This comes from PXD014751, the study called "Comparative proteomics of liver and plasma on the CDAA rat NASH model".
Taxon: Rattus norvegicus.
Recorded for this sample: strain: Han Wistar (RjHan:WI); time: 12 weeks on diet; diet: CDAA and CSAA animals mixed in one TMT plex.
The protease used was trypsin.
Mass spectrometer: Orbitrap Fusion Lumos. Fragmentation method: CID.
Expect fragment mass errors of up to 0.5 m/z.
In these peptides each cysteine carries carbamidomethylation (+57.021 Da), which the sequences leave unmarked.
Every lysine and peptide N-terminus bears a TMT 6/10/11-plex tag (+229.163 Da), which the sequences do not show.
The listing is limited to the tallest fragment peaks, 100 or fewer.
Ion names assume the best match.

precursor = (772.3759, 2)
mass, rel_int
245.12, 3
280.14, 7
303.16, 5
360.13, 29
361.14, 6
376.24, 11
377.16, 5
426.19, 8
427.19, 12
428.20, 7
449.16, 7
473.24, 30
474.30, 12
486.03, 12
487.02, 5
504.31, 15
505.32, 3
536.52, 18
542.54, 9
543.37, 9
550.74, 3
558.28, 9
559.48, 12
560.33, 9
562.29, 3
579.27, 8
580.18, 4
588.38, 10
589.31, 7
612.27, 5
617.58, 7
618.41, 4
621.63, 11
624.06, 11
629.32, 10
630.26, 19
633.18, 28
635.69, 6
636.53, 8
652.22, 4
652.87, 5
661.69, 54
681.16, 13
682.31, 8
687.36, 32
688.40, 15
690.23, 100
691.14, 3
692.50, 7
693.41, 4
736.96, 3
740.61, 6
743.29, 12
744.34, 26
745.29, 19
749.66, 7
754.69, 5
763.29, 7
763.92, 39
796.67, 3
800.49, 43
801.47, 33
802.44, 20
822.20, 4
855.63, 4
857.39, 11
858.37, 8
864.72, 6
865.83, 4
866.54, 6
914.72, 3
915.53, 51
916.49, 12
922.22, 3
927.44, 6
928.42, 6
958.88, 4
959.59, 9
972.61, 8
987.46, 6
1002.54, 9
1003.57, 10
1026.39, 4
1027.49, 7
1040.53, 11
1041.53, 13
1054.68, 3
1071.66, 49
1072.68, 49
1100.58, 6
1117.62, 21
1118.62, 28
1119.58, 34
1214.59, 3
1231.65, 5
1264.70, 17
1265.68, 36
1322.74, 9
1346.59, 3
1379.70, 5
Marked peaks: 280.14 is y3; 427.19 is y4; 629.32 is y6; 744.34 is y7; 857.39 is y8; 558.28 is b4; 687.36 is b5; 800.49 is b6; 915.53 is b7; 1002.54 is b8; 1117.62 is b9; 1264.70 is b10; 688.40 is b5 iso1; 916.49 is b7 iso1
Leading candidate: TGGLEIDSDFGGF
Confidence in the match: secure
Next best: none in contention
Mass error: -2.1 ppm
Matched intensity: 21%
Source protein: Apoptosis-inducing factor 1, mitochondrial (Aifm1, Q9JM53)
Protein's organism: Rattus norvegicus
Neutral mass: 1542.737 Da
Specificity: one end was not made by the enzyme
Order taken from the database: T1-L4, G11-F13